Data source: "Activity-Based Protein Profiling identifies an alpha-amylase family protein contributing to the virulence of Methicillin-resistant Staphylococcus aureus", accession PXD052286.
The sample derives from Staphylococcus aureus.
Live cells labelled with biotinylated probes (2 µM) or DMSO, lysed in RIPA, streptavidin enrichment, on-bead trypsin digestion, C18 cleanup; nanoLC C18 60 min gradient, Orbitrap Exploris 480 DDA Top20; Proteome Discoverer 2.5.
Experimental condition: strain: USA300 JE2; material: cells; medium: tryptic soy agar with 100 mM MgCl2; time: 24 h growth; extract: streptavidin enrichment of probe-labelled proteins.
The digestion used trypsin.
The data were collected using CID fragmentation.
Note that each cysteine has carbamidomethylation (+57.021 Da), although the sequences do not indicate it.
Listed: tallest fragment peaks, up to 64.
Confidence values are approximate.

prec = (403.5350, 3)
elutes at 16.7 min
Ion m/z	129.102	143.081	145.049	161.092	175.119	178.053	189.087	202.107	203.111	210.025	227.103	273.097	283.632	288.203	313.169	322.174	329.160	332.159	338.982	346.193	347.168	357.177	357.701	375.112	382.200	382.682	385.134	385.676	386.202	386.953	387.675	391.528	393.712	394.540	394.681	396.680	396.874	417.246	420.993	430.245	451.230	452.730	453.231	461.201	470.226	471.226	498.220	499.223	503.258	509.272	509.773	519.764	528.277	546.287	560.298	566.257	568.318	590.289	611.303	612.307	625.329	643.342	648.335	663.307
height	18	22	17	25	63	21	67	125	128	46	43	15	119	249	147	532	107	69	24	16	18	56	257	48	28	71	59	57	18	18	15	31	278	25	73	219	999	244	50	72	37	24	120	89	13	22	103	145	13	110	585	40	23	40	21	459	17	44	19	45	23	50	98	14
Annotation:
175.119 → y1+
288.203 → y2+
417.246 → y3+
546.287 → y4+
643.342 → y5+
322.174 → y5++
451.230 → b4+
566.257 → b5+
283.632 → b5++
663.307 → b6+
332.159 → b6++
396.680 → b7++
461.201 → b8++
528.277 → y4-H2O+
625.329 → y5-H2O+
313.169 → y5-H2O++
387.675 → b7-H2O++
Proposed peptides:
  VHDVDPEELR [very strong]
Modified residues: none
Molecular formula: C51H81N15O19
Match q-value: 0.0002
Order taken from the database: V1-V4